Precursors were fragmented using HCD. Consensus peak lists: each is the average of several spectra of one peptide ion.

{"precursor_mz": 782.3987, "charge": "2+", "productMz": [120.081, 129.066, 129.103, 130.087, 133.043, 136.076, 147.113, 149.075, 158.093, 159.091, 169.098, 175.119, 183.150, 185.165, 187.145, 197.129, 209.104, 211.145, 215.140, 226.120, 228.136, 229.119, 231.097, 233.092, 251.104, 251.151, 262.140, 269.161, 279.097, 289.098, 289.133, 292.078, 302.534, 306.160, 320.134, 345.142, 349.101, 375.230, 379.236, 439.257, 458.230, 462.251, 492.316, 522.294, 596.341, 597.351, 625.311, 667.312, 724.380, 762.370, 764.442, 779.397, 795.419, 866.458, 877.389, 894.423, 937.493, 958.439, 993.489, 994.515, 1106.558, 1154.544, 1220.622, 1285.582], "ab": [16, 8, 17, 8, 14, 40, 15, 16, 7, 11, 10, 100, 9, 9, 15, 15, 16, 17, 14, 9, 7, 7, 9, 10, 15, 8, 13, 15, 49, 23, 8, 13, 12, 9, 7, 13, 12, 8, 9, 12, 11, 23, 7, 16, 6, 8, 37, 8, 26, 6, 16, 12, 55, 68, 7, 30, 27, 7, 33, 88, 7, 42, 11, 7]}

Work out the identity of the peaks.
120.081 immonium F | 129.103 y1-18 | 130.087 y1-17 | 147.113 y1 | 187.145 a2 | 197.129 b2-18 | 215.140 b2 | 262.140 y2 | 345.142 internal-TEN | 458.230 b4 | 522.294 y4 | 762.370 y6-17 | 779.397 y6 | 877.389 y7-17 | 894.423 y7 | 993.489 y8 | 1220.622 y10

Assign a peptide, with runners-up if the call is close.
ITENLVDQEFLDK (confidence 0.99)

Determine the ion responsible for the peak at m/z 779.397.
At m/z 779.397: y6, corresponding to the last 6 residues (QEFLDK), charge 1+.

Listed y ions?
y1, y2, y4, y6, y7, y8 and y10.

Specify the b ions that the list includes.
b2 and b4.